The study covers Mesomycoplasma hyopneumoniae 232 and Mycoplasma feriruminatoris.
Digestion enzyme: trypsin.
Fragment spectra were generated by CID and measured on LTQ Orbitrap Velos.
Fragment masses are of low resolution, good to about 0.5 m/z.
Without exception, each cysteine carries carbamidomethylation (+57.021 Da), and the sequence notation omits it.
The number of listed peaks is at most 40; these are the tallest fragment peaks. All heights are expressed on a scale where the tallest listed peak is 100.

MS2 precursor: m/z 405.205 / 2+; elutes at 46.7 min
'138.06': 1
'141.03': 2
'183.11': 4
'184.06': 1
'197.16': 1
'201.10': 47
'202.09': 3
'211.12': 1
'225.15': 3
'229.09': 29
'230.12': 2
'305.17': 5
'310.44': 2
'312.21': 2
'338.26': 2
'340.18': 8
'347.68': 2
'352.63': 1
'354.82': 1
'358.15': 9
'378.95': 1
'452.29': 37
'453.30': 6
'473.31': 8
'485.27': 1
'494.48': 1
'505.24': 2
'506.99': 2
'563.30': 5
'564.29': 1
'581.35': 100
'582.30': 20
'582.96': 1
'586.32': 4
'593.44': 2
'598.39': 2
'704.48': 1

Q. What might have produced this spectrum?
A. DLEFSAK, 99%

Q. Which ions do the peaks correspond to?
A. {"a2": 201.10, "b2": 229.09, "y3": 305.17, "b3-H2O": 340.18, "y6^2+": 347.68, "b3": 358.15, "y4": 452.29, "y4 13C": 453.30, "y5-H2O": 563.30, "y5": 581.35, "y5 13C": 582.30}